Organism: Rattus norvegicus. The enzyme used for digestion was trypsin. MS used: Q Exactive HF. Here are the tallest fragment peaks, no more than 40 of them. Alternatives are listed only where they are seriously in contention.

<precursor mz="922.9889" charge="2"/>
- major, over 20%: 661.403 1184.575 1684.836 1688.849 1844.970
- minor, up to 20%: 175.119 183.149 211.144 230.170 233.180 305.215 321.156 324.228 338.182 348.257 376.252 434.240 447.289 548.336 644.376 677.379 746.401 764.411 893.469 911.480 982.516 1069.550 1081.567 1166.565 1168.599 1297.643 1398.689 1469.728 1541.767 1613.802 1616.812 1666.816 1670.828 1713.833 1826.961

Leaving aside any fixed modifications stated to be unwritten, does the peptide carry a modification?
Yep: a TMTpro tag on the N-terminus.

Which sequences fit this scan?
{"[TMTpro]-AATESFASDPILYR": "99%"}

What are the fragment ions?
175.119  y1
338.182  y2
661.403  y5
1081.567  y9
1168.599  y10
1297.643  y11
1398.689  y12
1469.728  y13
376.252  b1
447.289  b2
548.336  b3
677.379  b4
764.411  b5
911.480  b6
982.516  b7
1069.550  b8
1184.575  b9
321.156  y2-NH3
434.240  y3-NH3
644.376  y5-NH3
746.401  b5-H2O
893.469  b6-H2O
1166.565  b9-H2O
348.257  a1
1844.970  prec
183.149  int. PI-CO
211.144  int. PI
324.228  int. PIL
305.215  whole tag

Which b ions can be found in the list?
b1, b2, b3, b4, b5, b6, b7, b8 and b9.

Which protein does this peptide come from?
Pyruvate kinase PKM (Pkm, P11980), residues 93 to 106 (shared; other genes: 4).

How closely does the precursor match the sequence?
The m/z calculates to 922.9893, so the error is -0.4 ppm.